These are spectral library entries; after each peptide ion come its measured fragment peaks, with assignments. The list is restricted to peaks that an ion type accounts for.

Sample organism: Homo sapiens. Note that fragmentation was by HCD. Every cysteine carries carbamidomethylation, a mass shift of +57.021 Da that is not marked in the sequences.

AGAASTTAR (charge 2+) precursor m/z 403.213
	115.087 : 7 = internal-AA-CO
	129.066 : 33 = b2
	143.082 : 3 = internal-AA
	159.077 : 1 = internal-AS
	175.119 : 8 = y1
	200.104 : 44 = b3
	243.146 : 8 = a4
	246.156 : 3 = y2
	259.141 : 2 = y5-H2O 2+
	271.141 : 4 = b4
	287.139 : 2 = internal-GAAS
	294.659 : 3 = y6-H2O 2+
	330.179 : 7 = y3-NH3
	347.206 : 9 = y3
	358.687 : 3 = y8-H2O 2+
	448.253 : 27 = y4
	517.274 : 2 = y5-H2O
	518.256 : 3 = y5-NH3
	535.286 : 100 = y5
	588.312 : 4 = y6-H2O
	606.323 : 64 = y6
	677.361 : 23 = y7
	734.384 : 25 = y8
Confidence in the match: very high, 99%

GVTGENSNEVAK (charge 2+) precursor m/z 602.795
	129.102 : 100 = a2
	130.087 : 11 = y1-NH3
	131.082 : 7 = internal-TG-CO
	141.066 : 5 = internal-TG-H2O
	147.113 : 25 = y1
	157.098 : 33 = b2
	159.077 : 27 = internal-TG
	187.072 : 10 = internal-GE
	218.150 : 26 = y2
	240.135 : 8 = b3-H2O
	244.093 : 6 = internal-EN
	258.145 : 13 = b3
	270.110 : 4 = internal-TGE-H2O
	288.120 : 8 = internal-TGE
	297.156 : 9 = b4-H2O
	317.219 : 16 = y3
	331.126 : 7 = internal-ENS
	343.161 : 5 = internal-NEV
	426.198 : 4 = b5-H2O
	428.250 : 5 = y4-H2O
	430.193 : 4 = internal-SNEV
	445.169 : 10 = internal-ENSN
	446.261 : 10 = y4
	515.743 : 5 = y10-H2O 2+
	524.749 : 5 = y10 2+
	560.305 : 15 = y5
	647.337 : 29 = y6
	744.354 : 9 = y7-NH3
	761.380 : 47 = y7
	872.413 : 5 = y8-H2O
	873.396 : 4 = y8-NH3
	890.422 : 24 = y8
	929.431 : 5 = y9-H2O
	930.416 : 8 = y9-NH3
	947.445 : 55 = y9
	1030.485 : 4 = y10-H2O
	1031.460 : 4 = y10-NH3
	1048.493 : 34 = y10
Confidence in the match: very high, 99%

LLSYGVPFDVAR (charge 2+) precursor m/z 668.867
	120.081 : 10 = imm. F
	136.076 : 11 = imm. Y
	175.119 : 18 = y1
	199.181 : 43 = a2
	201.123 : 5 = internal-LS
	221.092 : 3 = internal-YG
	223.108 : 9 = internal-SY-CO
	227.175 : 17 = b2
	246.157 : 3 = y2
	251.103 : 8 = internal-SY
	296.197 : 8 = b3-H2O
	308.124 : 16 = internal-SYG
	314.207 : 7 = b3
	345.225 : 24 = y3
	352.690 : 6 = y6 2+
	360.155 : 11 = internal-PFD
	407.192 : 4 = internal-SYGV
	421.206 : 3 = internal-LSYG
	443.225 : 3 = y4-NH3
	459.223 : 5 = internal-VPFD
	460.253 : 3 = y4
	530.260 : 3 = internal-PFDVA
	607.322 : 4 = y5
	687.344 : 8 = y6-NH3
	704.373 : 100 = y6
	803.439 : 9 = y7
	860.462 : 37 = y8
	1023.526 : 21 = y9
	1110.558 : 64 = y10
	1223.644 : 6 = y11
Confidence in the match: very high, 99%

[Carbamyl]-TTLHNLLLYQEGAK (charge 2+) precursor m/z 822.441
	129.102 : 64 = y1-H2O
	130.086 : 29 = y1-NH3
	136.076 : 50 = imm. Y
	145.060 : 9 = b1
	147.113 : 54 = y1
	200.139 : 14 = y2-H2O
	218.150 : 20 = y2
	223.154 : 13 = internal-LH-CO
	228.097 : 100 = b2-H2O
	228.133 : 9 = internal-NL
	246.108 : 23 = b2
	251.149 : 23 = internal-LH
	252.109 : 39 = internal-HN
	258.107 : 11 = internal-QE
	275.171 : 67 = y3
	292.128 : 13 = internal-YQ
	315.128 : 10 = internal-QEG
	341.181 : 45 = b3-H2O
	341.219 : 13 = internal-NLL
	359.193 : 12 = b3
	365.190 : 22 = internal-LHN
	386.203 : 15 = y4-H2O
	404.214 : 39 = y4
	454.304 : 11 = internal-NLLL
	468.257 : 15 = a4
	478.278 : 21 = internal-LHNL
	496.248 : 28 = b4
	514.264 : 11 = y5-H2O
	515.247 : 31 = y5-NH3
	532.272 : 26 = y5
	610.292 : 45 = b5
	643.348 : 31 = y11 2+
	695.331 : 52 = y6
	706.354 : 10 = b6-NH3
	723.378 : 42 = b6
	808.418 : 47 = y7
	836.460 : 31 = b7
	921.500 : 45 = y8
	949.552 : 28 = b8
	1034.589 : 33 = y9
	1148.631 : 46 = y10
	1285.699 : 24 = y11
Confidence in the match: very high, 99%